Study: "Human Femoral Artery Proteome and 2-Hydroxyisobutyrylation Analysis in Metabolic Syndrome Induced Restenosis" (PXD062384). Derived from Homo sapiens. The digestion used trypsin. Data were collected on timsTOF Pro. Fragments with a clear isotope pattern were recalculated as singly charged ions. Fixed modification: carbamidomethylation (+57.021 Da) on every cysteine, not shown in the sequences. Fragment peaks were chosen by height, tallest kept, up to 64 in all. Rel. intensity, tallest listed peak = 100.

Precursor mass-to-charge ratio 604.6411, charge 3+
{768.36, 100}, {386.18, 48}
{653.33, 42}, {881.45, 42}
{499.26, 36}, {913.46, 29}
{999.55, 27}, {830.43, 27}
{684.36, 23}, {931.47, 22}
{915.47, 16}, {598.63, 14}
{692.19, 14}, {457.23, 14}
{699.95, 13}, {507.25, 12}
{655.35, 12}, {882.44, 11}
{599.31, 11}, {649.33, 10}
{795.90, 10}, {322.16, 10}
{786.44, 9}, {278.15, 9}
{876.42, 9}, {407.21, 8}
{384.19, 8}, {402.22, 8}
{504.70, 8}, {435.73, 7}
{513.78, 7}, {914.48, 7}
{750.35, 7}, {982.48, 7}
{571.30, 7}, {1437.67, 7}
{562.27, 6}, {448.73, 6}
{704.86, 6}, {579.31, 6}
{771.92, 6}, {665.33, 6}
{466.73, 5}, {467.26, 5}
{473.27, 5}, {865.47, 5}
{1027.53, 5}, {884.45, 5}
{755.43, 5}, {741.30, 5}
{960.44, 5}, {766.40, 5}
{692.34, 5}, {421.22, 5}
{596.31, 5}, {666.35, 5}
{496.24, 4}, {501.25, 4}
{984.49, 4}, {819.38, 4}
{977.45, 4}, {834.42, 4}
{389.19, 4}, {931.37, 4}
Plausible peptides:
* TFHIPSFTIDFVEMK (very high, 99%)
Calculated mass: 1810.8964 Da
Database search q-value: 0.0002
From protein: Apolipoprotein B-100 (APOB, P04114)
Position in protein: 2655-2669
Observed mass: 1810.901 Da
Specificity: one end was not made by the enzyme
Residues the ladder does not order: T1-H3, S6-F7, F11-E13, M14-K15
Labelled peaks: 278.15 (y2), 653.33 (y5), 768.36 (y6), 881.45 (y7), 982.48 (y8), 386.18 (b3), 499.26 (b4), 596.31 (b5), 830.43 (b7), 931.47 (b8), 389.19 (y3-H2O), 750.35 (y6-H2O), 704.86 (y12-H2O²⁺), 665.33 (b6-H2O), 913.46 (b8-H2O), 457.23 (b8-H2O²⁺), 513.78 (b9-H2O²⁺), 571.30 (b10-H2O²⁺), 598.63 (precursor-H2O³⁺)